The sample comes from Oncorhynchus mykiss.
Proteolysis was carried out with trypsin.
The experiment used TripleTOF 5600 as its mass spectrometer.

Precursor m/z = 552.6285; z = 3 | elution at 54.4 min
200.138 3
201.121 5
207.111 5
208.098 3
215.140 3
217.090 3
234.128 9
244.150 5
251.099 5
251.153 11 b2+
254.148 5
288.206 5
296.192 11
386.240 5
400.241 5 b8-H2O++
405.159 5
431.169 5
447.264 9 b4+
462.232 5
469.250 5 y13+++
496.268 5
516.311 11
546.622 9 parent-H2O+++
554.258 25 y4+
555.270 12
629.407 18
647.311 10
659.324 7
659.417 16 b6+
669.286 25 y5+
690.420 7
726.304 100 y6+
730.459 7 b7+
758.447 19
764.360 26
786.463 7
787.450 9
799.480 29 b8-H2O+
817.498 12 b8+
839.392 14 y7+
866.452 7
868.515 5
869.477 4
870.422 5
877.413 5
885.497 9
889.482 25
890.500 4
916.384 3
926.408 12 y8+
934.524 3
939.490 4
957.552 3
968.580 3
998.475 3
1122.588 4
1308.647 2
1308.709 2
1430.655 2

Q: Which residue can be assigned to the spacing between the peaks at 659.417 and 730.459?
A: They sit 71.042 apart, and that matches alanine (A) (residue mass 71.037).

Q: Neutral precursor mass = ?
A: It comes to 1654.864 Da, via (m/z − 1.00728) × 3.

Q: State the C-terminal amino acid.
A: Arginine (R)

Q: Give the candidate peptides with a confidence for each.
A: IHPVVLASIGDSYER (99%)